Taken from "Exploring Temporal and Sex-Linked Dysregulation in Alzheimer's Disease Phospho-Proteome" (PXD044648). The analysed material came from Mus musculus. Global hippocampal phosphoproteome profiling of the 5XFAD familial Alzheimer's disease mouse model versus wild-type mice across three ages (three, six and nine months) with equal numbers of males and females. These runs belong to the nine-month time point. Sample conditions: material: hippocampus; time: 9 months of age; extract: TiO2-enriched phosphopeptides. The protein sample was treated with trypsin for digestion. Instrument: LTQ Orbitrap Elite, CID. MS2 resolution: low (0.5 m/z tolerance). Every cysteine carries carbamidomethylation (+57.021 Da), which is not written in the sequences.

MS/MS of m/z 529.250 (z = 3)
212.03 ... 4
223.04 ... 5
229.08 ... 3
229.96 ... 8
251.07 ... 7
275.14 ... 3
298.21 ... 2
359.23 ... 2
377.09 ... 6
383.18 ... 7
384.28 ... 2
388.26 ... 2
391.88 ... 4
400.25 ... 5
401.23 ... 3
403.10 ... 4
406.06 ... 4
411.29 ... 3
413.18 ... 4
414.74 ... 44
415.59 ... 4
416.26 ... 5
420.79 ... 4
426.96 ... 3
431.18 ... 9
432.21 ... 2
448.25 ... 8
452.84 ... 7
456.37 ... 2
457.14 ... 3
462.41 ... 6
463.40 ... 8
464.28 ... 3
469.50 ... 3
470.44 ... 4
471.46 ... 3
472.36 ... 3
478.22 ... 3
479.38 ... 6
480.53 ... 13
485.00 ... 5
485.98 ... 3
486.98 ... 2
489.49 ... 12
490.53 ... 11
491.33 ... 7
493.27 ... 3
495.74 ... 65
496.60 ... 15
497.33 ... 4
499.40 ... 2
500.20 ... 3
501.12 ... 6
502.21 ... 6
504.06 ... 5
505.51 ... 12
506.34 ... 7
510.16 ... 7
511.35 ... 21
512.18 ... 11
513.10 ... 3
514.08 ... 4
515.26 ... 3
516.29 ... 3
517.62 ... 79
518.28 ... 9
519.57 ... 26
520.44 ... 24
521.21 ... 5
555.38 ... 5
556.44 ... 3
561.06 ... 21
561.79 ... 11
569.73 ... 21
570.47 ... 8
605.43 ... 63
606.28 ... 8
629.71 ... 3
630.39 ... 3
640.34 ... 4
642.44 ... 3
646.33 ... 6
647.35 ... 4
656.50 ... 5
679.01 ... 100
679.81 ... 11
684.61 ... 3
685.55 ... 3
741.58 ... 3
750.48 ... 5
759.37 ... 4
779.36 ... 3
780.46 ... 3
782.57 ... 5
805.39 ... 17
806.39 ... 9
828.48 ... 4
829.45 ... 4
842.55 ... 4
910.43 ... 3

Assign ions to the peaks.
- 679.01: y11++
- 605.43: y10++
- 431.18: y3+ or b8++
- 377.09: b3+
- 275.14: y2+

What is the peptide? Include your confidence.
DNFAQDLGT(ph)LRQK (confidence 0.98)